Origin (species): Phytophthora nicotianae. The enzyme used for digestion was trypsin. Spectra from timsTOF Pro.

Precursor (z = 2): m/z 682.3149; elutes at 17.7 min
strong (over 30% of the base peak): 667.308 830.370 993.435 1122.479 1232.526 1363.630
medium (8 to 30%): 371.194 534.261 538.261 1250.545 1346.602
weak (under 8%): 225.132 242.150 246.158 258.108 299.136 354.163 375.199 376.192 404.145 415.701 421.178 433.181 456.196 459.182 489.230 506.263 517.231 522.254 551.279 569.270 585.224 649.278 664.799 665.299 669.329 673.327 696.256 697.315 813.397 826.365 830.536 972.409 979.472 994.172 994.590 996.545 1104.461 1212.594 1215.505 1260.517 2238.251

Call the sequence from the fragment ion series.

Precursor at m/z 682.3149 and 2+, hence neutral mass 1362.615 Da.

Stepping through the y ions from the C-terminus, beginning from water plus a proton (19.018):
y2 246.158: +227.140 = a gap that fits A + R, or L/I + N, or Q + V (order open)
y3 375.199: +129.041 = E
y4 538.261: +163.062 = Y
y5 667.308: +129.047 = E
y6 830.370: +163.062 = Y
y7 993.435: +163.065 = Y
y8 1122.479: +129.044 = E
y9 1250.545: +128.066 = Q
From the final y ion to the whole peptide (MH+): 113.08 = L/I

The b ladder begins at 1.007 (a proton) and is read from the N-terminus:
b2 242.150: +241.143 = a gap that fits L/I + Q (order open)
b3 371.194: +129.044 = E
b4 534.261: +163.067 = Y
b5 697.315: +163.054 = Y
b6 826.365: +129.050 = E

These singly charged ions give only part of the sequence: LQEYYEYE(227.140 Da). Read L as L or I.

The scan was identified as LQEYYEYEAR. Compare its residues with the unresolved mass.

AR weighs 227.138, for the gap of 227.140.
Whole peptide: calculated 1362.609 Da, measured 1362.615.

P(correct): 99%
Fragment assignments: {"242.150": "b2", "246.158": "y2", "258.108": "internal QE", "354.163": "b3-NH3", "371.194": "b3", "375.199": "y3", "506.263": "a4", "517.231": "b4-NH3", "534.261": "b4", "538.261": "y4", "585.224": "internal EYYE", "667.308": "y5", "669.329": "a5", "697.315": "b5", "826.365": "b6", "830.370": "y6", "972.409": "b7-NH3", "993.435": "y7", "1104.461": "y8-H2O", "1122.479": "y8", "1232.526": "y9-H2O", "1250.545": "y9", "1363.630": "precursor"}